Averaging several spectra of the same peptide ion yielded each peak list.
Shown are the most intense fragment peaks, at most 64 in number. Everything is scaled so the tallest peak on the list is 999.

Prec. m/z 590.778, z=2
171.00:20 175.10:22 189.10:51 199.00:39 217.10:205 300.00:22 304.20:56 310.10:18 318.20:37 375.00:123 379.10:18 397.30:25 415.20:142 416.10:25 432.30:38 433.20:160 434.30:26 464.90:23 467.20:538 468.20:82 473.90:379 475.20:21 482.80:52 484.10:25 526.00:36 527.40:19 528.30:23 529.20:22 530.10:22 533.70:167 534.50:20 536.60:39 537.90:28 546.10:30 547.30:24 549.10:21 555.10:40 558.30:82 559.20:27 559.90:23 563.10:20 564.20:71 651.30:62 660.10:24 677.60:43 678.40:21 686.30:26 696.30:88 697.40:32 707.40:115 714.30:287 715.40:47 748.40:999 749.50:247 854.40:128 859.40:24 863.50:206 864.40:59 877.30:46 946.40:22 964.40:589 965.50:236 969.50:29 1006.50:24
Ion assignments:
- 175.10: y1
- 304.20: y2
- 467.20: y3
- 651.30: y5
- 748.40: y6
- 375.00: y6 2+
- 863.50: y7
- 432.30: y7 2+
- 964.40: y8
- 482.80: y8 2+
- 217.10: b2
- 318.20: b3
- 433.20: b4
- 714.30: b7
- 877.30: b8
- 1006.50: b9
- 946.40: y8-H2O
- 473.90: y8-H2O 2+
- 199.00: b2-H2O
- 415.20: b4-H2O
- 696.30: b7-H2O
- 859.40: b8-H2O
- 189.10: a2
- 686.30: a7
- 434.30: b4 isotope
- 468.20: y3 isotope
- 697.40: b7-H2O isotope
- 715.40: b7 isotope
- 749.50: y6 isotope
- 864.40: y7 isotope
- 965.50: y8 isotope
Possible peptides:
1) SETDPAIYER [0.99]
Formula: C50H77N13O20
Intensity explained: 80%
From protein: Ubiquitin-activating enzyme E1 1 (ptr3, O94609)
Species: Schizosaccharomyces pombe

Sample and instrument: The origin of the sample is Schizosaccharomyces pombe. The method of fragmentation was CID. Fragment tolerance: 0.5 m/z.